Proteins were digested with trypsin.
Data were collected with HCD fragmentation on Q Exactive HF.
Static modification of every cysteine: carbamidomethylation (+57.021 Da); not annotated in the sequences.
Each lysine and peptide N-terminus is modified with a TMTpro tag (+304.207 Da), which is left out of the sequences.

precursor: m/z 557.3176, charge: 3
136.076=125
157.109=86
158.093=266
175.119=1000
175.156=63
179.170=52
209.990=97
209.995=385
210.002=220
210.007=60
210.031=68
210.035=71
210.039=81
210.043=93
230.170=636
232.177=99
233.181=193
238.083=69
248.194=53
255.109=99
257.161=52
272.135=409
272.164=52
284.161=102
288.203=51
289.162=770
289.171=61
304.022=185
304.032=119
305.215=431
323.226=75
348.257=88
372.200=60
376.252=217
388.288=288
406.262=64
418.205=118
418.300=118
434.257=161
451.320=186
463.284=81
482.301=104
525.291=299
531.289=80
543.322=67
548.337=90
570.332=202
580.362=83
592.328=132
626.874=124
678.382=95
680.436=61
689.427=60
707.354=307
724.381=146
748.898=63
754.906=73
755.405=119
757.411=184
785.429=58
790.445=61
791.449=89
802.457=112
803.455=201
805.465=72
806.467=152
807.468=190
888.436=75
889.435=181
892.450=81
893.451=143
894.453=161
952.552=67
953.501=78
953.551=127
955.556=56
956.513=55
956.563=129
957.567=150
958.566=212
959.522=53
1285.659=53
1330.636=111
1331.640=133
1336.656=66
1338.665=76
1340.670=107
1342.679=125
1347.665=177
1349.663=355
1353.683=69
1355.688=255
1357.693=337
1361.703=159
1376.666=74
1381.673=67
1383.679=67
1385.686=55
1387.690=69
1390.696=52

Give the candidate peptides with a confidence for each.
ASEDKLENR
ID confidence: confident

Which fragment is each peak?
157.109	y1-H2O
158.093	y1-NH3
175.119	y1
272.135	y2-NH3
289.162	y2
305.215	tag ion
348.257	a1
376.252	b1
418.205	y3
463.284	b2
482.301	y5^2
531.289	y4
570.332	b5^2
592.328	b3
626.874	b6^2
707.354	b4

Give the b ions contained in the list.
b1, b2, b3, b4, b5 and b6.

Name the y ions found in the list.
y1, y2, y3, y4 and y5.

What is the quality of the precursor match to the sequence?
Expected m/z 557.3170; deviation +1.1 ppm.

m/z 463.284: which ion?
The peak at m/z 463.284 belongs to b2, i.e. the first 2 residues (AS), charge 1+.